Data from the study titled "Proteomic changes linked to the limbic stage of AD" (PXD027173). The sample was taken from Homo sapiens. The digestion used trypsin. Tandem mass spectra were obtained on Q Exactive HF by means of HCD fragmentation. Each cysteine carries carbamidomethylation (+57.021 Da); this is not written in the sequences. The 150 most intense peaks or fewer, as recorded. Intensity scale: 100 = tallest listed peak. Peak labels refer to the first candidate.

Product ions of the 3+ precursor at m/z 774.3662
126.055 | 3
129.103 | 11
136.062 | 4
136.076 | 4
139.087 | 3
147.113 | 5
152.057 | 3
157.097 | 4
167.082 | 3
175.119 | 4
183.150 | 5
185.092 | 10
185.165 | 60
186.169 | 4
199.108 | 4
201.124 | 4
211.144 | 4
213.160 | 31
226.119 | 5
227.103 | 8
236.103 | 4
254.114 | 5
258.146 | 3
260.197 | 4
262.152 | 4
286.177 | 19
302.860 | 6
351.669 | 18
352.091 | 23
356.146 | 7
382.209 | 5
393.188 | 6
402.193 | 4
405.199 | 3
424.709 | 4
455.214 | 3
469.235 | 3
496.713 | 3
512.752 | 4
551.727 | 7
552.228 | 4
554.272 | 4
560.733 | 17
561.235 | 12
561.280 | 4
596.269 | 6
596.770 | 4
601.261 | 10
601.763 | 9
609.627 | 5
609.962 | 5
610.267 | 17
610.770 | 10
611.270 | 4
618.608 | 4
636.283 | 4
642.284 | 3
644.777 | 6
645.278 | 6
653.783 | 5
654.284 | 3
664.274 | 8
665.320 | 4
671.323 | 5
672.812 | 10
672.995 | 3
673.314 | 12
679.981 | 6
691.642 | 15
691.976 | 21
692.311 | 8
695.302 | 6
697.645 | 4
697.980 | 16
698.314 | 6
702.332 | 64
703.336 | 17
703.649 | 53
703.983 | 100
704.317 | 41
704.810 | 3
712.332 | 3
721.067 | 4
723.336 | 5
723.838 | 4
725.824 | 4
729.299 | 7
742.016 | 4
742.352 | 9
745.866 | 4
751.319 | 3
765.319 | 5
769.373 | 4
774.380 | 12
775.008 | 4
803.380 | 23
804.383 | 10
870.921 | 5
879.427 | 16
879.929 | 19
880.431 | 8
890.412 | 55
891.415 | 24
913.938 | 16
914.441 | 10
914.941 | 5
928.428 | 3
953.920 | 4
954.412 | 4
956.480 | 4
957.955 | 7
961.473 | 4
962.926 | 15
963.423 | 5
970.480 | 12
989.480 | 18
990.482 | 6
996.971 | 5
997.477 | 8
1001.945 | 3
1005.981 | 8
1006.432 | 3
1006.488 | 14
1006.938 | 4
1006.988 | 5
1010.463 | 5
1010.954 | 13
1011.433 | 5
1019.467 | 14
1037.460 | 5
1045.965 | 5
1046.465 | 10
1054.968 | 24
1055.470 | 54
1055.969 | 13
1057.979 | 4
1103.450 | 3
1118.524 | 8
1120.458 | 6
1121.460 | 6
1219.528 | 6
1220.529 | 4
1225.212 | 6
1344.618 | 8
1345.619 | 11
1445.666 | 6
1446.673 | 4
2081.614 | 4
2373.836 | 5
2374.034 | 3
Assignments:
147.113 y_1
405.199 y_3
702.332 y_6
351.669 y_6^2
803.380 y_7
402.193 y_7^2
890.412 y_8
989.480 y_9
1118.524 y_10
1344.618 y_12
672.812 y_12^2
1445.666 y_13
723.336 y_13^2
879.427 y_16^2
962.926 y_17^2
1054.968 y_19^2
703.649 y_19^3
213.160 b_2
129.103 y_1-H2O
258.146 y_2-H2O
393.188 y_7-H2O^2
870.921 y_16-NH3^2
913.938 y_17-H3PO4^2
953.920 y_17-H2O^2
1005.981 y_19-H3PO4^2
1045.965 y_19-H2O^2
1046.465 y_19-NH3^2
185.165 a_2
352.091 int(PSS[Phospho])
356.146 int(PEE)
455.214 int(PEEV)
664.274 int(PSS[Phospho]PSK)
186.169 a_2 isotope
673.314 y_12^2 isotope
703.336 y_6 isotope
703.983 y_19^3 isotope
704.317 y_19^3 2nd isotope
723.838 y_13^2 isotope
804.383 y_7 isotope
879.929 y_16^2 isotope
880.431 y_16^2 2nd isotope
891.415 y_8 isotope
914.441 y_17-H3PO4^2 isotope
914.941 y_17-H3PO4^2 2nd isotope
963.423 y_17^2 isotope
990.482 y_9 isotope
1006.488 y_19-H3PO4^2 isotope
1006.988 y_19-H3PO4^2 2nd isotope
1055.470 y_19^2 isotope
1055.969 y_19^2 2nd isotope
1345.619 y_12 isotope
1446.673 y_13 isotope
Hits:
1. IVPSS[Phospho]PSKTPEEVSTPAEEEK 98%
Elemental formula: C96H158N23O41P; Calculated monoisotopic mass: 2320.0723 Da; Share of listed intensity explained: 61%; Cleavages seen: 12 of 20; Protein: Ankyrin-2 (ANK2, Q01484); Neutral mass: 2320.077 Da